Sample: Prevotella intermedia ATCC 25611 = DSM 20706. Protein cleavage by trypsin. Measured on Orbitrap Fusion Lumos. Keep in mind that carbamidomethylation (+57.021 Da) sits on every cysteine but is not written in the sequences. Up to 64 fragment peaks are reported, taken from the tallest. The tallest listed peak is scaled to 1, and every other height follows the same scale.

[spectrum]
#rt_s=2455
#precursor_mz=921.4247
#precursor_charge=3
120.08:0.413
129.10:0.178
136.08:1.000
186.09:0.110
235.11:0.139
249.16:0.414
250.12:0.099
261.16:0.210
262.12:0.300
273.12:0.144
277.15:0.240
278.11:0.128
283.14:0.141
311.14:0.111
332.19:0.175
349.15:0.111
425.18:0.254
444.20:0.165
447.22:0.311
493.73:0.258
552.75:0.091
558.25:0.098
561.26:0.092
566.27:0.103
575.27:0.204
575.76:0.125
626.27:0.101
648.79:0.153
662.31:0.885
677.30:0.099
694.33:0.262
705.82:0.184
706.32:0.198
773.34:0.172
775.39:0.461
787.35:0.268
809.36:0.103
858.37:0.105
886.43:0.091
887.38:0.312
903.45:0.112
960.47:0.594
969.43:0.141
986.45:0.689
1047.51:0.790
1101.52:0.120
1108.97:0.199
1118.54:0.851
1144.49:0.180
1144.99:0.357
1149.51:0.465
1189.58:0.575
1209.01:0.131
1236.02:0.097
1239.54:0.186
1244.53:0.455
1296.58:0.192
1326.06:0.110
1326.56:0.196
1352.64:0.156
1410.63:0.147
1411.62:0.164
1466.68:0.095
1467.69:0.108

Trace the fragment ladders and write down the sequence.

The neutral mass calculated from the precursor m/z 921.4247 and charge 3+ is 2761.252 Da.

Take water plus a proton (19.018) as the start and read the y series from the C-terminus:
y2 261.16: +242.14 = tentatively E + L/I, or K + N, order unknown
y3 332.19: +71.03 = A
y4 447.22: +115.03 = D
y6 662.31: +215.09 = tentatively N + T, or Q + S, order unknown
y7 775.39: +113.08 = L/I
y8 903.45: +128.06 = Q
y9 960.47: +57.02 = G
y10 1047.51: +87.04 = S
y11 1118.54: +71.03 = A
y12 1189.58: +71.04 = A
y13 1352.64: +163.06 = Y
y14 1466.68: +114.04 = N
Subtract the last y ion from the whole peptide (MH+): 1295.58 = residues left unassigned

The b series goes from the N-terminus, and its starting value is a proton (1.007):
b(n) 626.27: +625.26 = residues left unassigned
b(n) 773.34: +147.07 = F
b(n) 887.38: +114.04 = N
b(n) 986.45: +99.07 = V
b(n) 1149.51: +163.06 = Y
b(n) 1296.58: +147.07 = F
b(n) 1410.63: +114.05 = N

These steps get as far as <gap 625.26>FNVYFNYAASGQL<gap 215.09>DA<gap 242.14>, leaving the gaps open. L is written for L/I.

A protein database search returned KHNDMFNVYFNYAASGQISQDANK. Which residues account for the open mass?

KHNDM weighs 625.264, for the gap of 625.26.
SQ weighs 215.091, for the gap of 215.09.
NK weighs 242.138, for the gap of 242.14.
The peptide's calculated mass is 2761.255 Da.

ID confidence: almost certain
Peak identities:
  261.16 y2
  332.19 y3
  447.22 y4
  662.31 y6
  775.39 y7
  903.45 y8
  960.47 y9
  1047.51 y10
  1118.54 y11
  1189.58 y12
  1352.64 y13
  1466.68 y14
  626.27 b5
  773.34 b6
  887.38 b7
  444.20 b7²⁺
  986.45 b8
  493.73 b8²⁺
  1149.51 b9
  1296.58 b10
  648.79 b10²⁺
  1410.63 b11
  705.82 b11²⁺
  787.35 b12²⁺
  129.10 y1-H2O
  558.25 y5-NH3
  886.43 y8-NH3
  1101.52 y11-NH3
  969.43 b8-NH3
  186.09 int. GQ
  235.11 int. YA
  250.12 int. NY-CO
  262.12 int. FN
  273.12 int. SGQ
  278.11 int. NY
  283.14 int. YF-CO
  311.14 int. YF
  349.15 int. NYA
  425.18 int. YFN
  120.08 imm(F)
  136.08 imm(Y)
  706.32 b11²⁺ isotope
  1411.62 b11 isotope
  1467.69 y14 isotope